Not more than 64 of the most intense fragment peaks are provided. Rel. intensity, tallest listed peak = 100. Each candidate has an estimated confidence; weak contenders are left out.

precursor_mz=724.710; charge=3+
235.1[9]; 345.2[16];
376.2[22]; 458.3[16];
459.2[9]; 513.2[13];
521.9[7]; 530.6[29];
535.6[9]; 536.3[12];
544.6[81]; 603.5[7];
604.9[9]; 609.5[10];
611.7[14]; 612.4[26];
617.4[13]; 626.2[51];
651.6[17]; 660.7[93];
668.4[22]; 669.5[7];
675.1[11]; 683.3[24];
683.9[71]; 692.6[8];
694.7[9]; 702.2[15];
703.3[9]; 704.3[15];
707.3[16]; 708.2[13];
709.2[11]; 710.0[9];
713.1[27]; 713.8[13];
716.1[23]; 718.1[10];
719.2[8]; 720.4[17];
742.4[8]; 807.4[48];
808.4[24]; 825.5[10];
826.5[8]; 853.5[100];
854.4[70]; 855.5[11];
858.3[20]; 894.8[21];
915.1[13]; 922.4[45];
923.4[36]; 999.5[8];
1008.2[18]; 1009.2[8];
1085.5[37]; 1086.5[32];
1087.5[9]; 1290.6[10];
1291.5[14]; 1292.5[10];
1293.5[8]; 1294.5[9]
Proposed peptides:
  (+229.16)-DLPLGQPHYDSPSC(+57.02)K(+229.16) - 99%
Molecular formula: C90[13C]8H152N22[15N]2O29S
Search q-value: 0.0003
Precursor neutral mass: 2171.108 Da
Order taken from the database: P3-L4, G5-Q6, P12-S13
Peak identities: [(853.5, "b6"), (660.7, "y9++"), (544.6, "b8++"), (854.4, "b6 iso1"), (626.2, "b9++"), (807.4, "y5"), (922.4, "y6"), (1085.5, "y7"), (1086.5, "y7 iso1"), (683.3, "b10++"), (808.4, "y5 iso1"), (376.2, "y1"), (668.4, "b4"), (858.3, "y13++"), (720.4, "y4"), (458.3, "b2"), (345.2, "b1"), (611.7, "y8++"), (536.3, "y2"), (825.5, "a6"), (669.5, "b4 iso1"), (603.5, "y8-NH3++")]

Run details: The sample under study is from Homo sapiens. Experimental condition: run type: fraction series; strain: Jurkat; material: cells; health: T-cell acute lymphoblastic leukemia cell line; time: 4 hours; tmt channels: vehicle (DMSO) x3, ALV1 1 µM, ALV2 1 µM; fraction: 6. Digested with trypsin. The peptide ions were fragmented by CID; the mass spectrometer was Orbitrap Fusion Lumos. Fragments were measured at unit resolution, so match them within 0.5 m/z.